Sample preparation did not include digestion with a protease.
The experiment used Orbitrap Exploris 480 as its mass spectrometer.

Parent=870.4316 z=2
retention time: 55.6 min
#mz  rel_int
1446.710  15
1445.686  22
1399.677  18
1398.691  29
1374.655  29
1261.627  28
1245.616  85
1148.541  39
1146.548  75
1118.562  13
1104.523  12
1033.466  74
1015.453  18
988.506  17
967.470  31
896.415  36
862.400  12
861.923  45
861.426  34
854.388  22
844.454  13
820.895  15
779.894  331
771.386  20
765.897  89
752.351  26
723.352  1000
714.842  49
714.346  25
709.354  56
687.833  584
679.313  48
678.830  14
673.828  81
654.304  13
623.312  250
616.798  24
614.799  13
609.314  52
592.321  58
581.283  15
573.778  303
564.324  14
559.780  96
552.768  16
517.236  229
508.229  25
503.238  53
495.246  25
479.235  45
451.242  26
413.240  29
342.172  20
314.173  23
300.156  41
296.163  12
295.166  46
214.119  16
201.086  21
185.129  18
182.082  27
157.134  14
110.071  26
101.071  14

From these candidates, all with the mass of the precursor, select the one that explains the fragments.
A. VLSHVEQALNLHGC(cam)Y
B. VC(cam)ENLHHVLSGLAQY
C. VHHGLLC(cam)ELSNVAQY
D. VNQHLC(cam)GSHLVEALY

The answer is D. In terms of matched b and y ions, the counts are 3 for A, 3 for B, 3 for C and 24 for D.

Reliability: confident, 99%
Explained peaks:
* 723.352 = b13++
* 687.833 = b12++
* 779.894 = b14++
* 573.778 = b10++
* 623.312 = b11++
* 517.236 = b9++
* 1245.616 = b11
* 1146.548 = b10
* 1033.466 = b9
* 592.321 = b5
* 714.842 = b13-NH3++
* 679.313 = b12-NH3++
* 295.166 = y2
* 479.235 = b4
* 861.923 = precursor-NH3++
* 300.156 = internal-VEA
* 1148.541 = y10
* 861.426 = precursor-H2O++
* 1374.655 = b12
* 413.240 = internal-LVEA
* 1398.691 = y12
* 1261.627 = y11
* 182.082 = y1
* 110.071 = immonium H
* 752.351 = b6
* 451.242 = a4
* 495.246 = y4
* 508.229 = b9-H2O++
* 714.346 = b13-H2O++
* 314.173 = internal-EAL
* 1445.686 = b13
* 201.086 = internal-EA
* 771.386 = b14-NH3++
* 1015.453 = b9-H2O
* 185.129 = internal-AL
* 988.506 = y9
* 214.119 = b2
* 820.895 = y14++
* 101.071 = immonium Q
* 678.830 = b12-H2O++
* 564.324 = a5
* 157.134 = internal-AL-CO
* 614.799 = b11-NH3++
* 844.454 = y7
* 296.163 = internal-EAL-H2O